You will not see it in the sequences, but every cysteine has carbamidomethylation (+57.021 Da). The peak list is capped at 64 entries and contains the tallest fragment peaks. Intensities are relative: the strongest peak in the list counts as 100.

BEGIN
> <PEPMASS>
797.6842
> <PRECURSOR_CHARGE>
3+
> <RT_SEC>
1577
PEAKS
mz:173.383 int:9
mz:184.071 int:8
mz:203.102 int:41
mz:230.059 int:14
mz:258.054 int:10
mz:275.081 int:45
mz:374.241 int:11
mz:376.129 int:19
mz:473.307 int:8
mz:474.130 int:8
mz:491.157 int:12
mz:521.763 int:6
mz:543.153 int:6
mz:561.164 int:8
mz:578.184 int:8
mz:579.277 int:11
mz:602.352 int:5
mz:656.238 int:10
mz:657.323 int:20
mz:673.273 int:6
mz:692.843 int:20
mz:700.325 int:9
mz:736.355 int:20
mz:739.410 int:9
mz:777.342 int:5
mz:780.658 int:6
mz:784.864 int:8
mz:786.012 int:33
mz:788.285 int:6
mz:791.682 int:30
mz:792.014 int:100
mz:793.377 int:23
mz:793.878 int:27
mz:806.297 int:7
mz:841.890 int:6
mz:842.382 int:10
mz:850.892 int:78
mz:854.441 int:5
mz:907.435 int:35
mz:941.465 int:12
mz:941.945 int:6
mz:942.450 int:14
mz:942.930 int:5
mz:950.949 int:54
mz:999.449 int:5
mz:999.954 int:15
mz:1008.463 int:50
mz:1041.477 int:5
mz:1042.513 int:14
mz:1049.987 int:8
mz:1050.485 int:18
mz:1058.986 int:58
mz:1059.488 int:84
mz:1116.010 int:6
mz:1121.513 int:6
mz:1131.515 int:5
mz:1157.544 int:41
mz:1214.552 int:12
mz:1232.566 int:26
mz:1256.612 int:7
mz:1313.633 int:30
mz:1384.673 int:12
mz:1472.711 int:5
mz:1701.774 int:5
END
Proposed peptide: CNTDSIDNSAGVDTSDHEVNIK (99%)
Monoisotopic mass: 2390.0292 Da | Bonds covered: 19 of 21 | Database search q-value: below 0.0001 | Species: Ferrimicrobium acidiphilum | Residues whose order the peaks leave open: N20-K22
Assignments: 258.05 -> b2-NH3, 275.08 -> b2, 374.24 -> y3, 376.13 -> b3, 473.31 -> y4, 474.13 -> b4-NH3, 491.16 -> b4, 521.76 -> y9(2+), 561.16 -> b5-NH3, 578.18 -> b5, 579.28 -> y10(2+), 602.35 -> y5, 657.32 -> y12(2+), 692.84 -> y13(2+), 736.36 -> y14(2+), 739.41 -> y6, 784.86 -> y15-NH3(2+), 788.29 -> b7-H2O, 791.68 -> precursor-H2O(3+), 792.01 -> precursor-NH3(3+), 793.38 -> y15(2+), 793.88 -> y15(2+) iso1, 806.30 -> b7, 841.89 -> y16-H2O(2+), 842.38 -> y16-NH3(2+), 850.89 -> y16(2+), 854.44 -> y7, 907.44 -> y17(2+), 941.47 -> y8, 941.95 -> y18-H2O(2+), 950.95 -> y18(2+), 999.45 -> y19-H2O(2+), 999.95 -> y19-NH3(2+), 1008.46 -> y19(2+), 1042.51 -> y9, 1049.99 -> y20-H2O(2+), 1050.49 -> y20-H2O(2+) iso1, 1058.99 -> y20(2+), 1059.49 -> y20(2+) iso1, 1116.01 -> y21(2+), 1157.54 -> y10, 1256.61 -> y11, 1313.63 -> y12, 1384.67 -> y13

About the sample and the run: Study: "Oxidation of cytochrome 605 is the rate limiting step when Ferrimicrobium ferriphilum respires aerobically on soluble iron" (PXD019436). The sample was prepared from Ferrimicrobium acidiphilum DSM 19497. The sample: strain: DSM 19497; material: cells. Cleaved with trypsin. These are HCD spectra acquired on Orbitrap Fusion.